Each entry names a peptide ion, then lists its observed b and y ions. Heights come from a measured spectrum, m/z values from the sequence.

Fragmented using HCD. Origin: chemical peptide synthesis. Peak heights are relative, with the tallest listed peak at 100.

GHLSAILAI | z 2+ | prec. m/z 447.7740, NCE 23
{132.10, 53} = y1
{195.09, 2} = b2
{203.14, 59} = y2
{290.17, 1} = b6++
{308.17, 4} = b3
{316.22, 4} = y3
{346.71, 22} = b7++
{382.23, 15} = b8++
{395.20, 2} = b4
{466.24, 10} = b5
{579.32, 74} = b6
{692.41, 100} = b7
{763.45, 70} = b8

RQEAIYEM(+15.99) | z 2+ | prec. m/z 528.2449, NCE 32
{166.05, 100} = y1
{285.17, 2} = b2
{295.10, 17} = y2
{414.21, 11} = b3
{445.72, 2} = b7++
{458.16, 11} = y3
{485.25, 29} = b4
{598.33, 91} = b5
{761.39, 66} = b6
{890.44, 59} = b7

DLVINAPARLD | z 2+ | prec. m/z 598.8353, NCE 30
{229.12, 100} = b2
{247.13, 1} = y2
{286.16, 2} = y5++
{328.19, 77} = b3
{403.23, 2} = y3
{435.25, 2} = y8++
{441.27, 6} = b4
{474.27, 2} = y4
{555.31, 2} = b5
{571.32, 65} = y5
{626.35, 7} = b6
{642.36, 35} = y6
{756.40, 95} = y7
{869.48, 72} = y8
{950.54, 1} = b9
{968.55, 11} = y9